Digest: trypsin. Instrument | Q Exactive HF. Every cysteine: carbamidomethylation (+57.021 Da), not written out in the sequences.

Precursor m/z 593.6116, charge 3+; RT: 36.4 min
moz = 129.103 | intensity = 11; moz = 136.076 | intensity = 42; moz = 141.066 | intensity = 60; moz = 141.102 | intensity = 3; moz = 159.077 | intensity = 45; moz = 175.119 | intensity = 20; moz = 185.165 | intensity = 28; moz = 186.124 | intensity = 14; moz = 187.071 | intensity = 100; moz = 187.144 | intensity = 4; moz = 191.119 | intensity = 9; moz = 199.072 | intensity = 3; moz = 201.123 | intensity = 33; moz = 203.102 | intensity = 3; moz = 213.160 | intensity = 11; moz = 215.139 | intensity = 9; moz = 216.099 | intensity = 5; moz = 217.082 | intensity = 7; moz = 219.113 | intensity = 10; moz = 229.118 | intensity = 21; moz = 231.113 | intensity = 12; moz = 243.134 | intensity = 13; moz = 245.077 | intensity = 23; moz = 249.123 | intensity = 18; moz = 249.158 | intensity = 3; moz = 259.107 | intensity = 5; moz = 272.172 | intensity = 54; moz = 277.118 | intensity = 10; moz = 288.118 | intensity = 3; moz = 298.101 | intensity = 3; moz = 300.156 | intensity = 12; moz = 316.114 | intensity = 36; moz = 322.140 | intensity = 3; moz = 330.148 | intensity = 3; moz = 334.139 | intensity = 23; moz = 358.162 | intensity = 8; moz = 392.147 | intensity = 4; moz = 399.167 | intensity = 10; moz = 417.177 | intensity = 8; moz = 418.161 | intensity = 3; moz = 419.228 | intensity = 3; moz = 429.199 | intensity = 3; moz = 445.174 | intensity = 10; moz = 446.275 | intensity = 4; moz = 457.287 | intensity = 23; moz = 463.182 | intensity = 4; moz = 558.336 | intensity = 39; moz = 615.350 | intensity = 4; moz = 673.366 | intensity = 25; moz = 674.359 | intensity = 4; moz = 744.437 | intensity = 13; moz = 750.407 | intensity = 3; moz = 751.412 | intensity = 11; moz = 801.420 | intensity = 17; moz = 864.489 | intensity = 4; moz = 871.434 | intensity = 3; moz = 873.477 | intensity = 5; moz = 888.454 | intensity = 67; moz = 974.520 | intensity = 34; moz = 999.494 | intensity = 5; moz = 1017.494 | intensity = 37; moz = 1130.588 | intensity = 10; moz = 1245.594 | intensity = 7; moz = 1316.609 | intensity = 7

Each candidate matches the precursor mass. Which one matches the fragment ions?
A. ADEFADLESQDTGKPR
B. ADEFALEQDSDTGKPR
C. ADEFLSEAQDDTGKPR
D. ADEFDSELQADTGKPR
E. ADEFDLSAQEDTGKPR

(A)
Tally of matched b and y ions: 13 for A, 9 for B, 8 for C, 8 for D and 8 for E.

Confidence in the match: 99%
Explained peaks: 175.119 -> y1; 272.172 -> y2; 457.287 -> y4; 558.336 -> y5; 673.366 -> y6; 801.420 -> y7; 888.454 -> y8; 1017.494 -> y9; 1130.588 -> y10; 1245.594 -> y11; 187.071 -> b2; 316.114 -> b3; 463.182 -> b4; 871.434 -> y8-NH3; 999.494 -> y9-H2O; 298.101 -> b3-H2O; 445.174 -> b4-H2O; 159.077 -> a2; 288.118 -> a3; 186.124 -> int(GK); 191.119 -> int(FA-CO); 199.072 -> int(ES-H2O); 201.123 -> int(DL-CO); 215.139 -> int(LE-CO); 216.099 -> int(SQ); 217.082 -> int(ES); 219.113 -> int(FA); 229.118 -> int(DL); 243.134 -> int(LE); 245.077 -> int(DE); 249.123 -> int(EF-CO); 259.107 -> int(EF-H2O); 277.118 -> int(EF); 300.156 -> int(ADL); 334.139 -> int(FAD); 358.162 -> int(DLE); 392.147 -> int(DEF); 429.199 -> int(ADLE)